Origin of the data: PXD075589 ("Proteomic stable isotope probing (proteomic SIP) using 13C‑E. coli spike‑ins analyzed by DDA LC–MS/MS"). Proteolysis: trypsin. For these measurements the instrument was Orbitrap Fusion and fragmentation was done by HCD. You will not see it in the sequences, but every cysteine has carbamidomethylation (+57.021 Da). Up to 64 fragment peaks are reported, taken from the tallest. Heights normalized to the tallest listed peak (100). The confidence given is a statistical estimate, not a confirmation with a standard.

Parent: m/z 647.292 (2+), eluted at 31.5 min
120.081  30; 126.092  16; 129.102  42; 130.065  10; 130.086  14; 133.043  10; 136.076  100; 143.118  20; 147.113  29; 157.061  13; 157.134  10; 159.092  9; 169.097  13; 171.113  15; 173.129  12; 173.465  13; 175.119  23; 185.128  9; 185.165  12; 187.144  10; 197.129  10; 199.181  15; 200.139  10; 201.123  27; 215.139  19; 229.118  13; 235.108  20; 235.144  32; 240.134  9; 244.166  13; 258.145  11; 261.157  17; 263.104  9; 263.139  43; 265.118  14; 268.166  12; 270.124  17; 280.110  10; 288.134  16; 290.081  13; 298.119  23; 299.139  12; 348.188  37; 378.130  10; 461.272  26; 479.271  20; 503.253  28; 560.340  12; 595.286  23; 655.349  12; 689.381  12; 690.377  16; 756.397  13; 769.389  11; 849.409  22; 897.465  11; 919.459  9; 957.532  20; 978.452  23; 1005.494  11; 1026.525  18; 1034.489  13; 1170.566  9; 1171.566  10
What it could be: {"EWECEVISNK": 0.99}
PTMs: only the fixed ones; Formula: C55H84N14O20S; Calculated mass: 1292.5707 Da; Bonds covered: 8 of 9; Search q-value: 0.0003; Order not fixed by the main ion series: E1-W2
Annotation:
147.113	y1
261.157	y2
348.188	y3
461.272	y4
560.340	y5
689.381	y6
849.409	y7
978.452	y8
129.102	y1-18
130.086	y1-17
298.119	b2-18
288.134	a2
133.043	C(cam) immonium
159.092	W immonium